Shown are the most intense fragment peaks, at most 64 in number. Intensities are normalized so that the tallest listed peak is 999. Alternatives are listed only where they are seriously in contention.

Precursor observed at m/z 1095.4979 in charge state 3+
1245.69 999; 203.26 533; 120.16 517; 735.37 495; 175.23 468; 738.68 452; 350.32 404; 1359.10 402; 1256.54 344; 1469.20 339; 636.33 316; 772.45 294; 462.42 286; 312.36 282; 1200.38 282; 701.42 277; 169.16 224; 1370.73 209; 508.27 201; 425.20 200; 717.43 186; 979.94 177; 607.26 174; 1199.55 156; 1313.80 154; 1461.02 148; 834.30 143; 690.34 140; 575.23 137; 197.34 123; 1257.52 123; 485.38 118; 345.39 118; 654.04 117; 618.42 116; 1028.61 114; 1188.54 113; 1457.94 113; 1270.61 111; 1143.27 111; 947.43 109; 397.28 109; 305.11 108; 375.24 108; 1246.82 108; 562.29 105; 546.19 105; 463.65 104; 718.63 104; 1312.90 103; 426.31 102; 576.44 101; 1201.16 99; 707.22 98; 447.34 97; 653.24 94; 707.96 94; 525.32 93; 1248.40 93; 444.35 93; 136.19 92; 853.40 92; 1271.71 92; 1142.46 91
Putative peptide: MAFPVDLLDNC(cam)THEELENSSEDYLSSLR (near certain)
Mods: carbamidomethylation on C11
Elemental formula: C139H214N36O52S2
Monoisotopic mass: 3283.4649 Da
Precursor mass error: +2.1 ppm
Explained intensity: 33%
Cleavages seen: 12 of 27
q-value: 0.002
Precursor neutral mass: 3283.472 Da
Marked peaks:
y1	175.23
y3	375.24
y4	462.42
y6	738.68
y11	1270.61
y19²⁺	1142.46
y20²⁺	1199.55
y21²⁺	1256.54
y22²⁺	1312.90
y26³⁺	1028.61
b2	203.26
b3	350.32
b4	447.34
b20-H2O²⁺	1143.27
y4-H2O or b8²⁺	444.35
imm. F	120.16
imm. Y	136.19
y11 isotope	1271.71

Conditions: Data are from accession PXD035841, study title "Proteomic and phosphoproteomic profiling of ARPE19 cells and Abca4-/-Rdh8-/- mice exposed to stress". The study's record names Homo sapiens and Mus musculus. Experimental condition: genotype: Abca4-/-Rdh8-/- double knockout; material: retina. Protease: trypsin. Spectra from Orbitrap Fusion Lumos, fragmentation method HCD. Fragment m/z values are accurate only to about 0.5.